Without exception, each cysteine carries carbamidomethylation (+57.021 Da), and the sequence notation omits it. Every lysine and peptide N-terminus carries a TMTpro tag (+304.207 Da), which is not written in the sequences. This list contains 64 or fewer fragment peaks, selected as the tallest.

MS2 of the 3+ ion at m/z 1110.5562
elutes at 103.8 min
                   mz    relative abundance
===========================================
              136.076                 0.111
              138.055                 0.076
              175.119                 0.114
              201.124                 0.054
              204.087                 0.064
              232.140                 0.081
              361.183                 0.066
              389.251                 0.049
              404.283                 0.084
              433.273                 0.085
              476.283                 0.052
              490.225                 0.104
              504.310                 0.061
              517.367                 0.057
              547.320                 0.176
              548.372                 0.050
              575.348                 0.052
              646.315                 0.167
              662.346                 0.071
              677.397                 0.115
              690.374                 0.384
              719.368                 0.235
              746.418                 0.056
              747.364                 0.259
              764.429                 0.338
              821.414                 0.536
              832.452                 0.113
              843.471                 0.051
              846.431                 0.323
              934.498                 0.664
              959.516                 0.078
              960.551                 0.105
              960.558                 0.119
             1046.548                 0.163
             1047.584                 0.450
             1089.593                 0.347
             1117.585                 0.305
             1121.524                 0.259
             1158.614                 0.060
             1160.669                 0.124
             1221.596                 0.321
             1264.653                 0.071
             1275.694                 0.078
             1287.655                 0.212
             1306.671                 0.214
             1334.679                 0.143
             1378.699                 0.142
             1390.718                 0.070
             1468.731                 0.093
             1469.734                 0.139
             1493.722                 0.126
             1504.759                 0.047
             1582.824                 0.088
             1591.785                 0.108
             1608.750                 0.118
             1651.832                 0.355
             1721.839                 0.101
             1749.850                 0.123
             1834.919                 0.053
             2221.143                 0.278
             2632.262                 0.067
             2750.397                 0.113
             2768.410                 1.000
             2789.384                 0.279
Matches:
1. VLCSPVESEYISAEQIVCEIGDASTLR [firm, 99%]
Modified residues: only the fixed ones
Chemical formula: C136[13C]7H234N34[15N]2O50S2
Theoretical neutral mass: 3328.6491 Da
Intensity explained: 26%
Bonds covered: 15 of 26
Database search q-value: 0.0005
Taxon: Rattus norvegicus
Precursor neutral mass: 3328.647 Da
Order not shown by the fragments: P5-V6, S8-Y10, I11-V17, C18-E19, T25-L26
Fragment matches: 1089.593 is b7, 764.429 is b4, 1121.524 is y10, 719.368 is y7, 1287.655 is b9-H2O, 547.320 is y5, 1469.734 is b10 isotope, 677.397 is b3, 175.119 is y1, 832.452 is y8, 136.076 is imm Y, 960.551 is b6, 1468.731 is b10, 404.283 is b1, 662.346 is y6, 1158.614 is b8-H2O, 517.367 is b2, 746.418 is b4-H2O, 476.283 is y4, 843.471 is b5-H2O, 389.251 is y3

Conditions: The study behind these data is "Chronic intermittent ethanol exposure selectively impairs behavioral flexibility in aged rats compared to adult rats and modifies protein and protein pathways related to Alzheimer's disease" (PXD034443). Biological source: Rattus norvegicus. Recorded for this sample: material: hippocampus; time: aged (70 weeks old at start); tmt mix: ethanol gavage and water gavage rats; fraction: 20. The proteins underwent trypsin digestion. MS instrument: Q Exactive HF.